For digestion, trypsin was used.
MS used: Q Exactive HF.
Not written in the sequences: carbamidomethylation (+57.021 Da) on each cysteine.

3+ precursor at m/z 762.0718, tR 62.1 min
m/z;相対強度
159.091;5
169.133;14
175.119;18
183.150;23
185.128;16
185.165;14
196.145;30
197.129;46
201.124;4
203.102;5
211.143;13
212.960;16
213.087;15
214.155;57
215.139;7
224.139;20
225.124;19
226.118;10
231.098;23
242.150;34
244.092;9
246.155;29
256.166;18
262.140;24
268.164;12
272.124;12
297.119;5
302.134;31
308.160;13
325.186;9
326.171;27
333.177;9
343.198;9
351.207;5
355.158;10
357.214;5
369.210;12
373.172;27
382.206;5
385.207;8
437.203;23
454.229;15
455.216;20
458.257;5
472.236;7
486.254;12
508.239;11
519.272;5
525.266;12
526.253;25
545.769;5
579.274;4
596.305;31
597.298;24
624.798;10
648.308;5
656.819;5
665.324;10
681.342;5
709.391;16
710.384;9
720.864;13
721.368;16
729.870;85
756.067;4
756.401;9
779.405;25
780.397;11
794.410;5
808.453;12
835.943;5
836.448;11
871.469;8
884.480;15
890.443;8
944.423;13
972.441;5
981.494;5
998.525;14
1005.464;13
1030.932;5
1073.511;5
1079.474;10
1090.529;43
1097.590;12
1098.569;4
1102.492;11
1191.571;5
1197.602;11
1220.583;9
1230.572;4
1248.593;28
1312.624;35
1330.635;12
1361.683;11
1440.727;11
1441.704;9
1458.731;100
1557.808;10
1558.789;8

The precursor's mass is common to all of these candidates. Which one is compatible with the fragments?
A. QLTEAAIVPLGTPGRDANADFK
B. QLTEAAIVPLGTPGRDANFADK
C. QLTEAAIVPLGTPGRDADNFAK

B = QLTEAAIVPLGTPGRDANFADK.

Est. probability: 0.99
What each peak is:
169.133 int(VP-CO)
183.150 int(PL-CO)
185.128 int(AI)
197.129 int(VP)
203.102 int(TE-CO)
211.143 int(PL)
213.087 int(TE-H2O)
214.155 a(2)
215.139 int(LT)
224.139 b(2)-H2O
225.124 b(2)-NH3
231.098 int(TE)
242.150 b(2)
256.166 int(AAI)
262.140 y(2)
268.164 int(PLG)
272.124 int(EAA)
302.134 int(TEA)
325.186 b(3)-H2O
326.171 b(3)-NH3
333.177 y(3)
343.198 b(3)
373.172 int(TEAA)
385.207 int(EAAI)
454.229 b(4)-H2O
455.216 b(4)-NH3
472.236 b(4)
525.266 b(5)-H2O
526.253 b(5)-NH3
545.769 y(10)(2+)
596.305 b(6)-H2O
624.798 y(12)(2+)
648.308 y(6)-NH3
665.324 y(6)
681.342 y(13)(2+)
709.391 b(7)-H2O
720.864 y(14)-H2O(2+)
721.368 y(14)-H2O(2+)+i
729.870 y(14)(2+)
756.067 parent-H2O(3+)
756.401 parent-NH3(3+)
779.405 y(15)(2+)
808.453 b(8)-H2O
835.943 y(16)(2+)
871.469 y(17)(2+)
1073.511 y(10)-NH3
1090.529 y(10)
1191.571 y(11)
1230.572 y(12)-H2O
1248.593 y(12)
1361.683 y(13)
1440.727 y(14)-H2O
1441.704 y(14)-NH3
1458.731 y(14)
1557.808 y(15)